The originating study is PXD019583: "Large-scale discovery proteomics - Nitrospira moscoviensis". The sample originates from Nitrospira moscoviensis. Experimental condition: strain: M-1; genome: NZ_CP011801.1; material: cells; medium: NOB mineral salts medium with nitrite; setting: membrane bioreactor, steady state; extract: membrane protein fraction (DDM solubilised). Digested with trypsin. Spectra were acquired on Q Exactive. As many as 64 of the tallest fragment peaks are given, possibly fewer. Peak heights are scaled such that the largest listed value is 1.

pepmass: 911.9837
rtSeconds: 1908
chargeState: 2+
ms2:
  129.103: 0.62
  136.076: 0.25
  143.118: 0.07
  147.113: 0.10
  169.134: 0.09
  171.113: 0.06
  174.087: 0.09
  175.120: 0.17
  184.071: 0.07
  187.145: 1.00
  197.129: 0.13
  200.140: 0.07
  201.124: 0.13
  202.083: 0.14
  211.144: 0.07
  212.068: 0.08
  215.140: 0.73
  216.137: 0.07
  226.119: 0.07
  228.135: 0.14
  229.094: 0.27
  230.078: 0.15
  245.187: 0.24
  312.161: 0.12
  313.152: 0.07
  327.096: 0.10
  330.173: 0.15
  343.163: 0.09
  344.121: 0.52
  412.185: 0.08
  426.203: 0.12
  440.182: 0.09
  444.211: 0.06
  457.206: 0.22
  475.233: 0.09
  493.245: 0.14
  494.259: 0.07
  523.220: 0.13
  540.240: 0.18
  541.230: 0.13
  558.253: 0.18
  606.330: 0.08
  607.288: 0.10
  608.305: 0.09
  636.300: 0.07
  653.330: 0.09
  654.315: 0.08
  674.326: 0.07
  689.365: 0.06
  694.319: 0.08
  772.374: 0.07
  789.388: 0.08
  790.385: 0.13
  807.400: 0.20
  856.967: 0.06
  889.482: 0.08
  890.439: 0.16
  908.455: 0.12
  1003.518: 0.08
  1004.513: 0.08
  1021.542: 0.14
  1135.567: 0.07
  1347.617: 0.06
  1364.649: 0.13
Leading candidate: NSKYNSLTINNDITLL
Probability: 99%
Molecular formula: C79H131N21O28 | Calculated monoisotopic mass: 1821.9472 Da | Explained intensity: 39% | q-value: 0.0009 | Source protein: Chymotrypsinogen A (P00766) | Protein positions: 91-106 | Measured neutral mass: 1821.953 Da | Termini: one end was not made by the enzyme | Residues the ladder does not order: N1-S2, N11-D12, I13-T14
Fragment annotation:
ion	m/z
Y immonium	136.076
a2	174.087
b2-18	184.071
b2	202.083
y2	245.187
b3-18	312.161
b3-17	313.152
b3	330.173
internal-NDI	343.163
internal-NND	344.121
internal-NDIT	444.211
internal-INND	457.206
b4-18	475.233
b4	493.245
b5	607.288
b12-17^2+	674.326
b6	694.319
b7-18	789.388
b7-17	790.385
b7	807.400
b8-18	890.439
b8	908.455
b9-18	1003.518
b9-17	1004.513
b9	1021.542
b10	1135.567
b12-17	1347.617
b12	1364.649